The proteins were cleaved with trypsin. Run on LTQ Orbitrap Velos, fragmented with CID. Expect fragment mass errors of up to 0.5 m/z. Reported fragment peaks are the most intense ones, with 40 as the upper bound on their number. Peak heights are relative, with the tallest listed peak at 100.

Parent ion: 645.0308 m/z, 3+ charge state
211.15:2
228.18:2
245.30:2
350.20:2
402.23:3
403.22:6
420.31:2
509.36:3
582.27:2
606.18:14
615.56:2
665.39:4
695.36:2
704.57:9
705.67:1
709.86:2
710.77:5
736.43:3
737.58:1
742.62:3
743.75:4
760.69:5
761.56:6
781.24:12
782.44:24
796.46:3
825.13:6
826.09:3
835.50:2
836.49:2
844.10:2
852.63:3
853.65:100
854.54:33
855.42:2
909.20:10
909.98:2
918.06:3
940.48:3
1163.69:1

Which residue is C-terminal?
That is lysine (K).

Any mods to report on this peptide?
Yes, the following: a heavy SILAC label on K18 and a heavy SILAC label on K19.

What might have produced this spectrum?
VQGGALEDSQLVAGVAFK[Label:13C(6)15N(2)]K[Label:13C(6)15N(2)] (0.99)

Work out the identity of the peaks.
853.65 -> y17++ | 606.18 -> y18-H2O+++ | 704.57 -> y13++ | 825.13 -> y16++ | 665.39 -> y6 | 736.43 -> y7 | 796.46 -> y15++ | 509.36 -> y4 | 582.27 -> y11++ | 1163.69 -> y11 | 737.58 -> y7 isotope